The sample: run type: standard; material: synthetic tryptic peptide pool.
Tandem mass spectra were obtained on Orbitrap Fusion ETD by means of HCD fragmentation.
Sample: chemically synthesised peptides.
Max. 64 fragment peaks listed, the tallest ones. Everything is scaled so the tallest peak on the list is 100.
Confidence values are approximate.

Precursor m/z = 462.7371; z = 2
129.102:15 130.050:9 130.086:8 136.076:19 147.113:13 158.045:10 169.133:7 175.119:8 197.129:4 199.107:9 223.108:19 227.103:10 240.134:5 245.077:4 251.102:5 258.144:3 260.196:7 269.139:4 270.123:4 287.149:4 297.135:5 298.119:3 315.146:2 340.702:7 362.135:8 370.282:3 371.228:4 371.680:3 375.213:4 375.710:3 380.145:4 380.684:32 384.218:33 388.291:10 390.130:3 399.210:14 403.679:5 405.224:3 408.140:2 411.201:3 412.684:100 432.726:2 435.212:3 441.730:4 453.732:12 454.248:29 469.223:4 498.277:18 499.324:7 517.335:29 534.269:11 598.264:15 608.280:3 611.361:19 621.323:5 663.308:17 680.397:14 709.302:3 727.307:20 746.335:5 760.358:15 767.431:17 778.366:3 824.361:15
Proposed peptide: (+42.01)-DSYEKLK (good)
Theoretical neutral mass: 923.4600 Da
Precursor error: -0.4 ppm
Bond coverage: 6 of 6
Stretches of unproven order: none
Matched peaks:
y1-H2O: 129.102
a1: 130.050
y1-NH3: 130.086
imm(Y): 136.076
y1: 147.113
b1: 158.045
b2: 245.077
y2: 260.196
y5 2+: 340.702
y3-H2O: 370.282
EKL internal: 371.228
y6-H2O 2+: 375.213
a3: 380.145
y6 2+: 384.218
y3: 388.291
b3-H2O: 390.130
b3: 408.140
prec-H2O 2+: 453.732
y4-H2O: 499.324
y4: 517.335
y5: 680.397
b6-H2O: 760.358
y6: 767.431
b6: 778.366